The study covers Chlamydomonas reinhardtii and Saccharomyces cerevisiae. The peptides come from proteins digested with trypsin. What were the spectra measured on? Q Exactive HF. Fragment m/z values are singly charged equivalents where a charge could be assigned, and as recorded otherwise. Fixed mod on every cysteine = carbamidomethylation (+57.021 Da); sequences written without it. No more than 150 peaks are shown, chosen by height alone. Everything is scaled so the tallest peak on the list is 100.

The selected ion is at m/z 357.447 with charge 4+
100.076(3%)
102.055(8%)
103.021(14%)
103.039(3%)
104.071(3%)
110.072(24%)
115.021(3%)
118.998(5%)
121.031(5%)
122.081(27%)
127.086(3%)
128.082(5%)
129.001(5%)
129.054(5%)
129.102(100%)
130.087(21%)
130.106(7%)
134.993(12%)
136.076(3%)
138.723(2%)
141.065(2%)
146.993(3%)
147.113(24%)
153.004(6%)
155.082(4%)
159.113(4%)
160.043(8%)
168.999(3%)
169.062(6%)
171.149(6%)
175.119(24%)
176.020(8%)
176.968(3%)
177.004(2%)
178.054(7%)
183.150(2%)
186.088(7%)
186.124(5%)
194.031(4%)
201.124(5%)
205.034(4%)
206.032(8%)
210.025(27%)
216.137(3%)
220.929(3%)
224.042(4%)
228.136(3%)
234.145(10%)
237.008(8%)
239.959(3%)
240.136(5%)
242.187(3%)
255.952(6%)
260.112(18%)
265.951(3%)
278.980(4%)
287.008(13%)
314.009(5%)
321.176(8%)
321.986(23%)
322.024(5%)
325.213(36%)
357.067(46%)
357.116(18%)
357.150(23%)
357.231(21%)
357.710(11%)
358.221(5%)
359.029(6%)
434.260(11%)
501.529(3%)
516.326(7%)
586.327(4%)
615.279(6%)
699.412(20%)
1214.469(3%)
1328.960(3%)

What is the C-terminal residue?
Lysine, written K.

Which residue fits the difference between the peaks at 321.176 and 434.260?
The gap amounts to 113.084; the matching residue is leucine or isoleucine (L/I) at residue mass 113.084.

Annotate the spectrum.
y1 147.113 | y2 234.145 | y3 321.176 | y4 434.260 | y6 699.412 | b2 242.187 | y1-H2O 129.102 | y1-NH3 130.087 | y2-H2O 216.137 | imm E 102.055 | imm H 110.072 | y1-H2O isotope 130.106

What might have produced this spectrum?
* LKGQEGDHKLSSK (99%)